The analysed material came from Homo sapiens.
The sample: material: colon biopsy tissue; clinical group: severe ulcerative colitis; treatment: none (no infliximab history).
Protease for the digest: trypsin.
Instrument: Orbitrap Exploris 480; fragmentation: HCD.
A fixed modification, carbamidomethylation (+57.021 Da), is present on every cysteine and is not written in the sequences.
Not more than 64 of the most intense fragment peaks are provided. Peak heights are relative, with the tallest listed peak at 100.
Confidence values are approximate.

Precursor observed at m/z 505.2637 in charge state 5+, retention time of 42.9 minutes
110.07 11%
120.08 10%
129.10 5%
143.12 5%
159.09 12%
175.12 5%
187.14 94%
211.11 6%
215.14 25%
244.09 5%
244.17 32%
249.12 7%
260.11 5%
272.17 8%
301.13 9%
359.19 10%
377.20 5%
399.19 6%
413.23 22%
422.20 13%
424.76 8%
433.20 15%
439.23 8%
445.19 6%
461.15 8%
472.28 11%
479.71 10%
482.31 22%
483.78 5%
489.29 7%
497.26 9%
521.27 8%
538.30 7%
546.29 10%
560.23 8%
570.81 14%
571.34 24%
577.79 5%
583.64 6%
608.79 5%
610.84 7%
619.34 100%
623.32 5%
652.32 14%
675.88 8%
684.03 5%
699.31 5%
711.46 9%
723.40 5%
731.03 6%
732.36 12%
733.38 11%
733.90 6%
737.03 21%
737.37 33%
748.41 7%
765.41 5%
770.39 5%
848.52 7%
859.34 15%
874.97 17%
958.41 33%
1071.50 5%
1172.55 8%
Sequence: TIVCYHPSVDIPYEHTKPIPR, near certain
Cleavages seen: 13 of 20
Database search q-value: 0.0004
Fragment matches:
110.07: imm H
175.12: y1
187.14: a2
215.14: b2
260.11: int(VC)
272.17: y2
301.13: int(YH)
399.19: int(PSVD)
413.23: y10+++
424.76: y7++
482.31: y4
489.29: y8++
560.23: int(VCYH)
570.81: y9++
583.64: y15+++
619.34: y10++
675.88: y11++
711.46: y6
733.38: y12++
737.03: y18+++
848.52: y7
874.97: y15++
1172.55: b10